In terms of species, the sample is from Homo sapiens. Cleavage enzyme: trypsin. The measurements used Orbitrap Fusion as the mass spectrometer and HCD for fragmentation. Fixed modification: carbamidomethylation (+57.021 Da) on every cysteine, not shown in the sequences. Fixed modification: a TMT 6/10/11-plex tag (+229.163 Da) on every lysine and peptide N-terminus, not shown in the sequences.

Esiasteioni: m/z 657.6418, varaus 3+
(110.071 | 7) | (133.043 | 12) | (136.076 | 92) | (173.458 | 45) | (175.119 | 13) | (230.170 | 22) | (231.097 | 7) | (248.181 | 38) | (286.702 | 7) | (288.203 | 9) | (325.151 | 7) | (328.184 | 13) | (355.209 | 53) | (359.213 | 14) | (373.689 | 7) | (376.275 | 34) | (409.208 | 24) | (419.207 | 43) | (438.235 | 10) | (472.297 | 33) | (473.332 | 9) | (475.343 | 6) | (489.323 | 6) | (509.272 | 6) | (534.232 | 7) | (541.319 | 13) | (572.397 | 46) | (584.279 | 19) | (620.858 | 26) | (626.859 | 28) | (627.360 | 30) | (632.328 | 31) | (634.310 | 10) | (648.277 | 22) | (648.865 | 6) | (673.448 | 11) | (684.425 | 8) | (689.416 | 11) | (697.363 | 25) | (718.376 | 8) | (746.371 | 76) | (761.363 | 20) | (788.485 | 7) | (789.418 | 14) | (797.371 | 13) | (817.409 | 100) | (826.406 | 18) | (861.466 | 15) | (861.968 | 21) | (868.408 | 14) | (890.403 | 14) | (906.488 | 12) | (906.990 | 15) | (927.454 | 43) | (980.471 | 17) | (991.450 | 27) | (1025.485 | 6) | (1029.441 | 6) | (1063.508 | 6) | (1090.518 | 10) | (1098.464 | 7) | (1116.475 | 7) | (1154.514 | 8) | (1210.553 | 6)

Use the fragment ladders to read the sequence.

The 3+ precursor ion, m/z 657.6418, has neutral mass 1969.904 Da.

Series: y; read from: C-terminus; start: water plus a proton (19.018):
y1 175.119: +156.101 = R
y3 419.207: +244.088 = tentatively D + E, or M(+15.99) + P, order unknown
y4 534.232: +115.025 = D
y5 648.277: +114.045 = N
y6 761.363: +113.086 = L/I
y7 890.403: +129.040 = E
y8 991.450: +101.047 = T
y9 1154.514: +163.064 = Y
The gap from the last y ion to the whole peptide (MH+) is 816.40, which corresponds to an unresolved gap

b series (read from the N-terminus; start 1.007, a proton):
b1 359.213: +358.206 = E with the terminal +229.16
b2 472.297: +113.084 = L/I
b3 632.328: +160.031 = C(+57.02)
b4 746.371: +114.043 = N
b5 817.409: +71.038 = A
b6 980.471: +163.062 = Y
b8 1210.553: +230.082 = tentatively E + T, order unknown

Result: ELCNAYTELND{244.088}R, incomplete where a mass is shown. L stands for leucine or isoleucine, which have the same mass.

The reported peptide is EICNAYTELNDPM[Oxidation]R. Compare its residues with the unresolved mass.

244.088: PM[Oxidation], 244.088 by calculation
Its calculated mass is 1969.908 Da, and the precursor gives 1969.904.

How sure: 99%
Ions assigned:
- y1, 175.119
- y3, 419.207
- y4, 534.232
- y5, 648.277
- y6, 761.363
- y7, 890.403
- y8, 991.450
- y9, 1154.514
- b1, 359.213
- b2, 472.297
- b3, 632.328
- b4, 746.371
- b5, 817.409
- b6, 980.471
- b8, 1210.553
- y3-CH4SO, 355.209
- y5-CH4SO, 584.279
- y6-CH4SO, 697.363
- y7-CH4SO, 826.406
- y8-CH4SO, 927.454
- y9-CH4SO, 1090.518
- b7-H2O, 1063.508
- a4, 718.376
- a5, 789.418
- int TE, 231.097
- imm. C(cam), 133.043
- imm. Y, 136.076
- intact tag, 230.170